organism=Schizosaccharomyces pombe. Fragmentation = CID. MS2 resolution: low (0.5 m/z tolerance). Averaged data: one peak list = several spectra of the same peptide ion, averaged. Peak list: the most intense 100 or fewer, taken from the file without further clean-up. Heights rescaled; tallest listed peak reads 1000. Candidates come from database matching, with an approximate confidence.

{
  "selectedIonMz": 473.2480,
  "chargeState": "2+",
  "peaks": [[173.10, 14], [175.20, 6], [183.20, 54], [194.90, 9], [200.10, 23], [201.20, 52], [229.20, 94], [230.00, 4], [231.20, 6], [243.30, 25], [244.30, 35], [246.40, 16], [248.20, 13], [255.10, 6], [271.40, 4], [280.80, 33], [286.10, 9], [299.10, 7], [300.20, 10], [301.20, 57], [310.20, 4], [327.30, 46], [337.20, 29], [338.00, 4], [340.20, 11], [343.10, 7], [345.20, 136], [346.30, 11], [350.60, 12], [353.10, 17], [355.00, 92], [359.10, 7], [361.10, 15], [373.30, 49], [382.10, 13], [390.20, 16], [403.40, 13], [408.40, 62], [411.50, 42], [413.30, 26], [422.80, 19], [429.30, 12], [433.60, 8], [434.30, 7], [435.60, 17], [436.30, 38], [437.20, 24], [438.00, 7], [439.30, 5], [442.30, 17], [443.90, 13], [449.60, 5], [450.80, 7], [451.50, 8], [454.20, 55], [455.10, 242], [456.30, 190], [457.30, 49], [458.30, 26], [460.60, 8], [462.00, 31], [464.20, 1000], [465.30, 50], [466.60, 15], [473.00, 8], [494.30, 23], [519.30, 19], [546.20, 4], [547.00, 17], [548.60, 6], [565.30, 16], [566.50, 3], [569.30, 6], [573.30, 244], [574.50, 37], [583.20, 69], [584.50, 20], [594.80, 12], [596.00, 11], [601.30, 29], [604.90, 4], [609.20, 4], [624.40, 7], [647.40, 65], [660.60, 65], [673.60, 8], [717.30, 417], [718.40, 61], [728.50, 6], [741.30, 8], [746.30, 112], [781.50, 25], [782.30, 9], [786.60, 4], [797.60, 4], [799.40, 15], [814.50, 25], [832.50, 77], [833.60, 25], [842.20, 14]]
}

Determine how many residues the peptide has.
A total of 9 residues.

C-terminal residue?
Lysine (K).

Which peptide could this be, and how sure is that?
{"LDGSVEPTK": "almost certain, 99%"}

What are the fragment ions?
345.20 -> y3 +PTK; 573.30 -> y5 +VE; 717.30 -> y7 +GS; 832.50 -> y8 +D; 229.20 -> b2 +LD; 373.30 -> b4 +GS; 601.30 -> b6 +VE; 327.30 -> y3-H2O; 814.50 -> y8-H2O; 355.00 -> b4-H2O; 454.20 -> b5-H2O; 583.20 -> b6-H2O; 781.50 -> b8-H2O; 201.20 -> a2; 464.20 -> p-H2O++; 718.40 -> y7 13C; 833.60 -> y8 13C

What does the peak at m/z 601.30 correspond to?
Peak m/z 601.30 -> b6: the first 6 residues (LDGSVE), charge 1+.

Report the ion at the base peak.
m/z 464.20 corresponds to p-H2O++, i.e. the whole peptide after loss of water.